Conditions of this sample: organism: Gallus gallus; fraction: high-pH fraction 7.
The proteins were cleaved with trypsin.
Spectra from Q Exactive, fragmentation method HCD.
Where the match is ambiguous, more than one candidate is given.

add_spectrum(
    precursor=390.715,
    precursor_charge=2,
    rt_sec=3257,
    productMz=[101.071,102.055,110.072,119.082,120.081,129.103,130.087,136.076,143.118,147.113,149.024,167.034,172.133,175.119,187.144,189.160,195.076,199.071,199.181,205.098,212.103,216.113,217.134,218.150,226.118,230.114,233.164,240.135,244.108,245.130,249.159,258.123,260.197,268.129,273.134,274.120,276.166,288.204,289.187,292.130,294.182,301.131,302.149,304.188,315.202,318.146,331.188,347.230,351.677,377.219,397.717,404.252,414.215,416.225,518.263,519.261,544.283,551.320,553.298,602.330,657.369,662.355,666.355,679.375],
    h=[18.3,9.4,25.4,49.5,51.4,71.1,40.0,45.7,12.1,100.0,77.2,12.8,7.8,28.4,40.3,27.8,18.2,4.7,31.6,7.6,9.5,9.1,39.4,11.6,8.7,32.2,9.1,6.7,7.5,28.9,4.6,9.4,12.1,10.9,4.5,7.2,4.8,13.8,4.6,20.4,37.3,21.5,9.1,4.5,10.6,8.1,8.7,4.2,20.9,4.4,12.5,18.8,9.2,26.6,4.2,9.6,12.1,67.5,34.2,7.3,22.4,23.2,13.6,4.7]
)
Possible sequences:
1) TQGFSIK (prob. 0.40)
2) TQFGSLK (prob. 0.35)
3) none of these (prob. 0.25)
The evidence is split between these peptides.
Measured neutral mass: 779.415 Da
Peak assignments for the leading candidate:
101.071  Imm-Q
120.081  Imm-F
129.103  y1-18
130.087  y1-17
147.113  y1
212.103  b2-18
230.114  b2
260.197  y2
274.120  int(GFS-18)
276.166  y5^2
292.130  int(GFS)
331.188  y6-18^2
347.230  y3
551.320  y5
662.355  y6-17
679.375  y6